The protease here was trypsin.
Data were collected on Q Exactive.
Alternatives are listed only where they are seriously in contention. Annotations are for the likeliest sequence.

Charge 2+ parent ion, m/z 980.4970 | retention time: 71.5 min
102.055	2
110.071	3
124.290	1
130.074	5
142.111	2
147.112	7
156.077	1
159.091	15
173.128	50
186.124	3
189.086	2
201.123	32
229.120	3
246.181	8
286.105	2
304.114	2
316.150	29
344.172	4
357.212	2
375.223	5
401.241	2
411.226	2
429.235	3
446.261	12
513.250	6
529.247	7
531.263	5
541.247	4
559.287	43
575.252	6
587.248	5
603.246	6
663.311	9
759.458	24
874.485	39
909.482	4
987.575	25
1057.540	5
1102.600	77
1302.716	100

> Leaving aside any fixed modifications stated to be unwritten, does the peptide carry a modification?
None.

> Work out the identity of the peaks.
147.11,y1
246.18,y2
375.22,y3
446.26,y4
759.46,y7
874.49,y8
987.58,y9
1102.60,y10
357.21,y3-H2O
429.24,y4-NH3
316.15,int. LDS
102.06,immonium E

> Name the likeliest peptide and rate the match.
MDNNRNLDLDSIIAEVK
How sure: very high

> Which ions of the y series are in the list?
y1, y2, y3, y4, y7, y8, y9 and y10.

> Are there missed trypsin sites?
n = 1; after R5.